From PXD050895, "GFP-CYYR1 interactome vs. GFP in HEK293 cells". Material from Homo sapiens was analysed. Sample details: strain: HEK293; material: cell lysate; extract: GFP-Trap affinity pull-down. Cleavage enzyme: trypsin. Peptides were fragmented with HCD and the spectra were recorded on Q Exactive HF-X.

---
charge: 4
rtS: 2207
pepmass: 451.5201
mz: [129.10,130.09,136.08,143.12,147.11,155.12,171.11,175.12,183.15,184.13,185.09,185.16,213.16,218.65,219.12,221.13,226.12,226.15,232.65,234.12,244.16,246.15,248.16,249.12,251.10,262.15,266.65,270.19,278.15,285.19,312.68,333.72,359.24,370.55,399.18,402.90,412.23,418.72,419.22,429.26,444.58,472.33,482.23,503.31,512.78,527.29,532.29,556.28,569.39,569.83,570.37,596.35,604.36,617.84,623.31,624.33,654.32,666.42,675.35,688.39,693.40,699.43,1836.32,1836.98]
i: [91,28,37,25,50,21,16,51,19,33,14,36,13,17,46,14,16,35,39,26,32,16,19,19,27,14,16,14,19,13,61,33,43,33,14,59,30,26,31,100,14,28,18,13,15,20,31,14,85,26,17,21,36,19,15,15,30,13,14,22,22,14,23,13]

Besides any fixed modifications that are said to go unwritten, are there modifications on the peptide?
No, nothing to report.

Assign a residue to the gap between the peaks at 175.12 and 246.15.
For a gap of 71.03, the match is alanine (A), with residue mass 71.04.

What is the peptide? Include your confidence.
GLRNDKDKPLPPLLAR [almost certain, 99%]

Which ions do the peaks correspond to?
y1 175.12
y2 246.15
y3 359.24
y4 472.33
y5^2 285.19
y6 666.42
y6^2 333.72
b2 171.11
b4^2 221.13
b5 556.28
b9^2 512.78
b11^2 617.84
b11^3 412.23
b12^3 444.58
a2 143.12

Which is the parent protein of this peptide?
Chromodomain-helicase-DNA-binding protein 4 (CHD4, Q14839), residues 1391 to 1406.